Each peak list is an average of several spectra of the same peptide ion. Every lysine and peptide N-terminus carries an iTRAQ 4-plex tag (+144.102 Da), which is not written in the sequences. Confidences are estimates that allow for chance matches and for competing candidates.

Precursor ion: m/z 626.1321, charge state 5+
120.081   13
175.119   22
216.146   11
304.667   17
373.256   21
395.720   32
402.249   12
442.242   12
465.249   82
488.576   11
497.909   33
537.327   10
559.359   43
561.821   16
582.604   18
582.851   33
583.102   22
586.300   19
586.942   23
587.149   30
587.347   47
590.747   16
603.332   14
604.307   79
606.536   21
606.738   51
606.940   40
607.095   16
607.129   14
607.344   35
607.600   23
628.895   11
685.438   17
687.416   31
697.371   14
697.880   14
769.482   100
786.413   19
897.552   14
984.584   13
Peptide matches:
1. ASVSDLS[+79.9663]PRERS[+79.9663]PALKSPLQSVVVR (prob. 98%)
Modified residues: phosphorylation on S7 and phosphorylation on S12
Intensity explained: 51%
Source protein: Thyroid hormone receptor-associated protein 3 (Thrap3, Q569Z6)
Residues the ladder does not order: S2-V3, S4-D5, L6-S12, P13-A14, P18-L19, S21-V22
Assigned peaks: y1 = 175.119 | y3 = 373.256 | y5 = 559.359 | y6 = 687.416 | y8 = 897.552 | y9 = 984.584 | y10^2 = 628.895 | y11^2 = 685.438 | y13^2 = 769.482 | y24^5 = 583.102 | b1 = 216.146 | b3 = 402.249 | b5 = 604.307 | b5-H2O = 586.300 | b7-H3PO4 = 786.413 | prec-H3PO4^5 = 606.536 | prec-H3PO4^5 13C = 606.738 | prec-H3PO4^5 13C2 = 606.940

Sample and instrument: The sample material stems from Mus musculus. Dissociation method: HCD.